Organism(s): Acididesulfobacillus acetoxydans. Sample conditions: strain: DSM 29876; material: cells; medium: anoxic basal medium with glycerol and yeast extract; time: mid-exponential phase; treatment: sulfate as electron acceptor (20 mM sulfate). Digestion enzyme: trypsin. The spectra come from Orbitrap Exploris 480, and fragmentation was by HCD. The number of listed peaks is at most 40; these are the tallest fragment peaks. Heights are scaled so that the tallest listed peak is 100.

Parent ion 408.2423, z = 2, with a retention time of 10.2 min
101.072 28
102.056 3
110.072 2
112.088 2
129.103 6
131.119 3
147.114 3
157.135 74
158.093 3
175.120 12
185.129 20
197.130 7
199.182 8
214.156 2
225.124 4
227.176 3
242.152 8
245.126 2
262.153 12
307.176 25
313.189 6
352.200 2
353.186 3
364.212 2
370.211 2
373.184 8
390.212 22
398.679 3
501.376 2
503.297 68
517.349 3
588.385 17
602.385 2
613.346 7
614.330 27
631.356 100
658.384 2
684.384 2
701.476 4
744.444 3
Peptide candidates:
1. ALQLQSR (99%)
PTMs: none; Formula: C34H62N12O11; Calculated mass: 814.4661 Da; Mass error: +4.8 ppm; Share of listed intensity explained: 84%; Bonds covered: 6 of 6; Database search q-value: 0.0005; Protein: Riboflavin synthase (DEACI_2502, A0A8S0VXE9); Organism: Acididesulfobacillus acetoxydans; Order not shown by the fragments: none
Annotation:
175.120: y1
262.153: y2
390.212: y3
503.297: y4
631.356: y5
744.444: y6
185.129: b2
313.189: b3
158.093: y1-NH3
245.126: y2-NH3
373.184: y3-NH3
613.346: y5-H2O
614.330: y5-NH3
307.176: y5-H2O++
364.212: y6-NH3++
157.135: a2
214.156: internal LQ-CO
242.152: internal LQ
370.211: internal QLQ
101.072: imm(Q)
112.088: imm(R-NH3)